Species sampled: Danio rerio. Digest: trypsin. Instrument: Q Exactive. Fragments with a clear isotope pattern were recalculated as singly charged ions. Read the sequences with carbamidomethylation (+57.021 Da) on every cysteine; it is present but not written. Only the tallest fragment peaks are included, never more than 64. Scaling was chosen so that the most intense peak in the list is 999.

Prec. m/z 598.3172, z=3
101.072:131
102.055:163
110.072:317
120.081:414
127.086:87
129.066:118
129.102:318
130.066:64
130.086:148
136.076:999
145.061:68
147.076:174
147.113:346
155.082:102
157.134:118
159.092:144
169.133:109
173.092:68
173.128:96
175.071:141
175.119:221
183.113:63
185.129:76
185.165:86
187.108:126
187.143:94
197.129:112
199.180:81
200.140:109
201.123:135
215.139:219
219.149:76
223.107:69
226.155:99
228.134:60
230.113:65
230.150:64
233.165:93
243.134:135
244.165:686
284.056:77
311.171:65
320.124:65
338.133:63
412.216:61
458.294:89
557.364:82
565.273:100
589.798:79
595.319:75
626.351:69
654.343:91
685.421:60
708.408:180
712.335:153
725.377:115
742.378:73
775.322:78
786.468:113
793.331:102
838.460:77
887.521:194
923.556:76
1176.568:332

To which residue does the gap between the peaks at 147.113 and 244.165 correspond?
A gap of 97.052 fits proline (P), residue mass 97.053.

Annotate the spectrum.
y1 147.113
y2 244.165
y4 458.294
y5 557.364
y6 685.421
y7 786.468
y8 887.521
b2 175.071
b3 338.133
b8 793.331
y1-18 129.102
y1-17 130.086
y2-18 226.155
b3-18 320.124
b8-18 775.322
a2 147.076
imm(Q) 101.072
imm(Y) 136.076

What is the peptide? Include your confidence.
SSYSDGPVITTQVTIPK
Estimated confidence: 99%

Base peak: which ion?
mz=136.076; ion=imm(Y); description=the immonium ion of tyrosine

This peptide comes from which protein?
Heterogeneous nuclear ribonucleoprotein K (hnrnpk, F1QWB4), residues 346 to 362.

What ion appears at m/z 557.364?
m/z 557.364 is assigned as y5, that is, the last 5 residues (VTIPK), charge 1+.

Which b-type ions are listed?
b2, b3 and b8.